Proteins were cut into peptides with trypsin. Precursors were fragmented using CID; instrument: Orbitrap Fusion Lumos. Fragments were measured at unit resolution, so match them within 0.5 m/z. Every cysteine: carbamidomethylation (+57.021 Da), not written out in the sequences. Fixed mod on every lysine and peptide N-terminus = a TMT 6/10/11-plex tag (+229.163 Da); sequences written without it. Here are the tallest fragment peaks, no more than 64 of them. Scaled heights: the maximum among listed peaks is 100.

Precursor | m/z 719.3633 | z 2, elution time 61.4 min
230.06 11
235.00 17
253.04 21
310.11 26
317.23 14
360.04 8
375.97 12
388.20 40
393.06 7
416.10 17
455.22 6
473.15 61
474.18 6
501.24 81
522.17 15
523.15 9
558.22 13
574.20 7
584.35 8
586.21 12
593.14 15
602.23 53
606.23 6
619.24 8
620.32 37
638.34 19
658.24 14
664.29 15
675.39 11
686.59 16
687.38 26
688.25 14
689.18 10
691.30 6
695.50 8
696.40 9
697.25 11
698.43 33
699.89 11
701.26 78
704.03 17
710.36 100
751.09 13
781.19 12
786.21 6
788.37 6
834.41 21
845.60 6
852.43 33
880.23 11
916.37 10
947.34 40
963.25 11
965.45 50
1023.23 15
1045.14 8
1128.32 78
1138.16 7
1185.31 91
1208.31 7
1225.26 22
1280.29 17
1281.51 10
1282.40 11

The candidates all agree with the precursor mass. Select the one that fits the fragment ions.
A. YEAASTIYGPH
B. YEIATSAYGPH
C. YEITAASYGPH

Option A.

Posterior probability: 0.99
Ions assigned:
235.00	y2-H2O
253.04	y2
310.11	y3
393.06	b1
455.22	y4-H2O
473.15	y4
474.18	y4 isotope
522.17	b2
586.21	y5
593.14	b3
664.29	b4
687.38	y6
688.25	y6 isotope
710.36	parent-H2O²⁺
834.41	b6-H2O
852.43	b6
916.37	y9
947.34	b7-H2O
965.45	b7